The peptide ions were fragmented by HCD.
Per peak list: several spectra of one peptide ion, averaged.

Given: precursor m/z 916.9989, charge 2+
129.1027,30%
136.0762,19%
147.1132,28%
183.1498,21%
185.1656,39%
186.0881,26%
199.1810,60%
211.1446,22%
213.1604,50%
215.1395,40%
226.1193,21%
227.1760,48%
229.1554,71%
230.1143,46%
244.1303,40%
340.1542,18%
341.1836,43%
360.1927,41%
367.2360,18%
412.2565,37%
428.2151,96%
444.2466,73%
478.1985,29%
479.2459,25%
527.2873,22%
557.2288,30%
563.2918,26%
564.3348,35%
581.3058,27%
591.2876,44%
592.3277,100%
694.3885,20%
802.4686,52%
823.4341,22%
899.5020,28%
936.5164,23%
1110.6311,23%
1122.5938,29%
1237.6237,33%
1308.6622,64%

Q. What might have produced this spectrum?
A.
  LIANIADWLELHPAEK	99%

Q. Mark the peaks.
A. 444.25 is y4; 1308.66 is y11; 199.18 is a2; 227.18 is b2; 412.26 is b4; 1237.62 is y10; 129.10 is y1-H2O; 1122.59 is y9; 147.11 is y1; 581.31 is y5; 563.29 is y5-H2O; 936.52 is y8; 823.43 is y7; 694.39 is y6

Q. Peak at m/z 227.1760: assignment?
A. The ion at m/z 227.1760 is b2, corresponding to the first 2 residues (LI), charge 1+.

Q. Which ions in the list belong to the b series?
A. b2 and b4.

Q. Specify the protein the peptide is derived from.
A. 2-succinyl-5-enolpyruvyl-6-hydroxy-3-cyclohexene-1-carboxylate synthase (menD, P17109), residues 326 to 341.